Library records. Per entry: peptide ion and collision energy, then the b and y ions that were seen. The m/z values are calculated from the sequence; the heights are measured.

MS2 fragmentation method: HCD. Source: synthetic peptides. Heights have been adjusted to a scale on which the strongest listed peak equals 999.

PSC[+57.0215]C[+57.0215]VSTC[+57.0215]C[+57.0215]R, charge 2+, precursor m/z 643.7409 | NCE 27
175.119 130 y(1)
185.092 200 b(2)
335.150 50 y(2)
345.123 150 b(3)
495.180 120 y(3)
505.153 230 b(4)
551.698 500 y(8) 2+
595.214 80 y(9) 2+
596.228 190 y(4)
604.222 190 b(5)
683.260 999 y(5)
782.328 410 y(6)
942.359 470 y(7)
1102.390 430 y(8)
1189.422 490 y(9)

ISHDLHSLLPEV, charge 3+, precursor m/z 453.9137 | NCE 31
118.086 669 y(1)
201.123 60 b(2)
247.129 10 y(2)
338.182 150 b(3)
344.182 60 y(3)
352.180 290 b(6) 2+
395.696 969 b(7) 2+
452.238 999 b(8) 2+
508.780 450 b(9) 2+
557.306 10 b(10) 2+
566.293 80 b(5)
703.352 90 b(6)
790.384 200 b(7)
903.468 260 b(8)
1016.552 170 b(9)

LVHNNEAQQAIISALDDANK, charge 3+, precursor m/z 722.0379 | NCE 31
147.113 60 y(1)
213.160 20 b(2)
261.156 150 y(2)
332.193 150 y(3)
350.219 60 b(3)
354.177 80 b(6) 2+
389.696 90 b(7) 2+
447.220 230 y(4)
453.725 340 b(8) 2+
464.262 50 b(4)
473.746 10 y(9) 2+
517.754 500 b(9) 2+
553.273 659 b(10) 2+
562.247 270 y(5)
578.305 60 b(5)
609.815 60 b(11) 2+
675.331 360 y(6)
707.347 210 b(6)
709.873 10 b(13) 2+
746.368 370 y(7)
778.384 370 b(7)
833.400 999 y(8)
906.443 320 b(8)
946.484 859 y(9)
1034.501 130 b(9)
1059.568 310 y(10)
1105.538 440 b(10)
1130.605 130 y(11)
1218.623 160 b(11)
1258.664 30 y(12)

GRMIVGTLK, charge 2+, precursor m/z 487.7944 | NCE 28
147.113 999 y(1)
214.130 81 b(2)
260.197 387 y(2)
345.170 16 b(3)
358.200 81 b(7) 2+
361.245 64 y(3)
418.266 193 y(4)
458.254 129 b(4)
459.284 64 y(8) 2+
517.334 129 y(5)
557.323 242 b(5)
614.344 226 b(6)
630.419 64 y(6)
715.392 886 b(7)
761.459 145 y(7)
828.476 870 b(8)

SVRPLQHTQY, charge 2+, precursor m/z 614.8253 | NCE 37
182.081 70 y(1)
187.108 60 b(2)
310.140 30 y(2)
341.206 30 b(6) 2+
343.209 220 b(3)
409.735 180 b(7) 2+
411.187 20 y(3)
440.262 10 b(4)
460.259 230 b(8) 2+
524.288 70 b(9) 2+
548.246 30 y(4)
553.346 170 b(5)
681.404 999 b(6)
818.463 190 b(7)
886.442 20 y(7)
919.511 50 b(8)

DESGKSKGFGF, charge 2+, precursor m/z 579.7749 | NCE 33
166.086 240 y(1)
223.108 370 y(2)
245.077 769 b(2)
332.109 100 b(3)
370.176 60 y(3)
385.713 60 y(7) 2+
389.130 20 b(4)
414.224 110 y(8) 2+
427.198 30 y(4)
457.740 999 y(9) 2+
468.725 40 b(9) 2+
497.235 40 b(10) 2+
517.225 30 b(5)
522.261 270 y(10) 2+
555.293 110 y(5)
604.257 40 b(6)
642.325 400 y(6)
732.352 40 b(7)
770.420 110 y(7)
789.374 40 b(8)
827.441 270 y(8)
914.473 420 y(9)
936.442 70 b(9)
993.464 20 b(10)

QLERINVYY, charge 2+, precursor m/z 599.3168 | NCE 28
182.081 450 y(1)
242.150 30 b(2)
345.145 599 y(2)
371.193 20 b(3)
377.714 260 b(6) 2+
427.248 230 b(7) 2+
478.745 30 y(7) 2+
508.780 20 b(8) 2+
527.294 40 b(4)
640.378 40 b(5)
754.421 290 b(6)
853.489 999 b(7)
956.484 170 y(7)
1016.552 260 b(8)
1069.568 40 y(8)

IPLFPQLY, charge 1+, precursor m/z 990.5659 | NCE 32
182.081 60 y(1)
211.144 400 b(2)
295.165 40 y(2)
324.228 280 b(3)
423.224 60 y(3)
471.297 320 b(4)
520.277 999 y(4)
568.349 20 b(5)
667.345 220 y(5)
696.408 230 b(6)
809.492 70 b(7)
877.482 110 y(7)

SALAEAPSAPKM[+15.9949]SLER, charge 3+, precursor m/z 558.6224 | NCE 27
159.076 190 b(2)
175.119 30 y(1)
272.160 250 b(3)
343.198 60 b(4)
438.734 40 y(7) 2+
472.240 20 b(5)
474.253 30 y(8) 2+
504.278 10 y(4)
517.769 20 y(9) 2+
543.277 10 b(6)
566.295 470 y(10) 2+
601.814 380 y(11) 2+
666.335 669 y(12) 2+
701.853 999 y(13) 2+
758.395 360 y(14) 2+
876.461 80 y(7)
947.498 10 y(8)
1034.530 10 y(9)
1131.583 40 y(10)

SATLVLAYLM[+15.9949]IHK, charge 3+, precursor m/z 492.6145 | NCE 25
147.113 285 y(1)
159.076 571 b(2)
260.124 143 b(3)
502.784 571 y(8) 2+
544.291 143 y(4)
552.318 999 y(9) 2+
608.860 428 y(10) 2+
657.375 285 y(5)
659.384 999 y(11) 2+
694.902 143 y(12) 2+
820.439 428 y(6)
891.476 571 y(7)
1004.560 428 y(8)
1103.628 143 y(9)

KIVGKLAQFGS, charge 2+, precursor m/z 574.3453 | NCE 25
163.071 52 y(2)
242.186 311 b(2)
310.140 246 y(3)
341.255 246 b(3)
398.276 52 b(4)
419.779 52 b(8) 2+
438.198 91 y(4)
493.313 285 b(9) 2+
509.235 52 y(5)
510.298 26 y(10) 2+
521.824 234 b(10) 2+
526.371 117 b(5)
622.320 65 y(6)
639.455 78 b(6)
710.492 91 b(7)
750.414 26 y(7)
807.436 337 y(8)
838.551 221 b(8)
906.504 999 y(9)
985.619 26 b(9)
1019.588 389 y(10)

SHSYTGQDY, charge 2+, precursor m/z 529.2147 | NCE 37
182.081 859 y(1)
225.098 999 b(2)
297.108 380 y(2)
312.130 539 b(3)
317.135 20 b(6) 2+
475.194 170 b(4)
576.241 200 b(5)
633.263 160 b(6)
761.321 80 b(7)
876.348 90 b(8)

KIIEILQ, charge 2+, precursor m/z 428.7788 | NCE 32
147.076 999 y(1)
242.186 40 b(2)
260.160 230 y(2)
355.270 110 b(3)
484.313 180 b(4)
597.397 390 b(5)
710.481 90 b(6)